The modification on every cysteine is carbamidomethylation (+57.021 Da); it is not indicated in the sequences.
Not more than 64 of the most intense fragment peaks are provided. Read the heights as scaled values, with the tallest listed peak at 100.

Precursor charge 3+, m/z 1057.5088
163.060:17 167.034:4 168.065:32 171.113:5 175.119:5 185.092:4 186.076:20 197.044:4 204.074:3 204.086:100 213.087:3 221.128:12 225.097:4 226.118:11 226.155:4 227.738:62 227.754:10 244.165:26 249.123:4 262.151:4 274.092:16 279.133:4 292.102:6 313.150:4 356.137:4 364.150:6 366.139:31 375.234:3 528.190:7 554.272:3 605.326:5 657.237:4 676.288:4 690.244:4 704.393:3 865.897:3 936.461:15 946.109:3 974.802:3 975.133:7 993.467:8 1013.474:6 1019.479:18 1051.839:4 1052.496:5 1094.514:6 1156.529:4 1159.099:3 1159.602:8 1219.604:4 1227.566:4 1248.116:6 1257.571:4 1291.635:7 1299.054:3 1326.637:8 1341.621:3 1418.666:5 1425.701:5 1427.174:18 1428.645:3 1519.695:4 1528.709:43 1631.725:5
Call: TFDPQSGPQNSSDILEHTDITTGSDLGIPK (tentative)
Measured neutral mass: 3169.505 Da
Identified fragments:
- 221.128: a2
- 226.155: y2-H2O
- 244.165: y2
- 249.123: b2
- 364.150: b3
- 676.288: b6
- 936.461: y27(3+)
- 974.802: y28(3+)
- 975.133: y28(3+) iso1
- 1051.839: precursor-NH3(3+)
- 1219.604: y23(2+)
- 1248.116: y24(2+)
- 1291.635: y25(2+)

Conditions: The peptides result from digestion with trypsin. Dissociation method: HCD.